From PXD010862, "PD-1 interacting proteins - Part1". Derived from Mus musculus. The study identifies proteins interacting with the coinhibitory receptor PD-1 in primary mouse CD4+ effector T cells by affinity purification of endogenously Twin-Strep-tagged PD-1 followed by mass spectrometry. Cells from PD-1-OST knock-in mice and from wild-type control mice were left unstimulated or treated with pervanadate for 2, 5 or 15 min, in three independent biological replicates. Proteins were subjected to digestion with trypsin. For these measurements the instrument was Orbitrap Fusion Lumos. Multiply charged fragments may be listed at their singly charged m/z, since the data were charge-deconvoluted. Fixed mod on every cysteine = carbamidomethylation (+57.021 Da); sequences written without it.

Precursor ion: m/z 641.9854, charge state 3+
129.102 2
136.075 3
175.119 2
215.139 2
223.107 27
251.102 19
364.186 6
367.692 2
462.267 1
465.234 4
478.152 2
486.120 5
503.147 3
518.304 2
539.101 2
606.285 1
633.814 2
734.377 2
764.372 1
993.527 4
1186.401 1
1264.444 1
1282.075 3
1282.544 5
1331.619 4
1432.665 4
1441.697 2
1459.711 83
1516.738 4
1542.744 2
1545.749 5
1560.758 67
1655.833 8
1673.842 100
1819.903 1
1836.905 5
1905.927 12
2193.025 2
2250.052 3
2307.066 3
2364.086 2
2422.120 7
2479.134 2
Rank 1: SYLTPVRDEESESQRK
Confidence: probable, 90%
PTMs: none
Theoretical neutral mass: 1922.9334 Da
Mass error: +0.5 ppm
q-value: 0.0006
Organism: Mus musculus
Measured neutral mass: 1922.934 Da
Residues whose order the peaks leave open: P5-E10, S11-E12, S13-K16
Fragment ions:
* 129.102 = y1-H2O
* 136.075 = immonium Y
* 215.139 = internal LT
* 223.107 = a2
* 251.102 = b2
* 364.186 = b3
* 367.692 = y6++
* 465.234 = b4
* 518.304 = y4
* 734.377 = y6
* 1441.697 = y12-H2O
* 1459.711 = y12
* 1542.744 = y13-H2O
* 1560.758 = y13
* 1655.833 = y14-H2O
* 1673.842 = y14
* 1836.905 = y15